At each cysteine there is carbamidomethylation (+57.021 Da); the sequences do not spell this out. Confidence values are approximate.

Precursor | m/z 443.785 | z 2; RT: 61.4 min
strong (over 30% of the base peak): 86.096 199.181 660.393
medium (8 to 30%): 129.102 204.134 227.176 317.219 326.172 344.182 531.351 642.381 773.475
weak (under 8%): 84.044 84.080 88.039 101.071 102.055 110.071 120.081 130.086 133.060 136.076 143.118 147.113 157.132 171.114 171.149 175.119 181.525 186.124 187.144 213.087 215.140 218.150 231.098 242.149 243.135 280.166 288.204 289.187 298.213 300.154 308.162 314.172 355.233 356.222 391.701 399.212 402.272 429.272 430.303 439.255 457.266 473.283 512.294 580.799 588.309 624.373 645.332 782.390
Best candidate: LIETLLGK (0.99)
Mods: none
Molecular formula: C41H75N9O12
Calculated mass: 885.5535 Da
Taxon: Toxoplasma gondii
Residues whose order the peaks leave open: none
Peak annotations: [(84.044, "immonium E-H2O"), (84.080, "immonium K-NH3"), (86.096, "immonium L/I"), (102.055, "immonium E"), (129.102, "y1-H2O+"), (130.086, "y1-NH3+"), (143.118, "LG-CO internal"), (147.113, "y1+"), (171.114, "LG internal"), (186.124, "y2-H2O+"), (187.144, "TL-CO internal"), (199.181, "a2+"), (204.134, "y2+"), (213.087, "ET-H2O internal"), (215.140, "TL internal"), (227.176, "b2+"), (231.098, "ET internal"), (243.135, "IE internal"), (317.219, "y3+"), (326.172, "IET-H2O internal"), (344.182, "IET internal"), (356.222, "b3+"), (429.272, "a4+"), (430.303, "y4+"), (439.255, "b4-H2O+"), (457.266, "b4+"), (531.351, "y5+"), (642.381, "y6-H2O+"), (660.393, "y6+"), (773.475, "y7+")]

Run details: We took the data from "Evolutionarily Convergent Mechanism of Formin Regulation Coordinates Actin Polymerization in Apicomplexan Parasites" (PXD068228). The sample under study is from Toxoplasma gondii ME49. Recorded for this sample: strain: ME49; extract: in-gel tryptic digest. Enzyme: trypsin. The experiment used Orbitrap Eclipse as its mass spectrometer.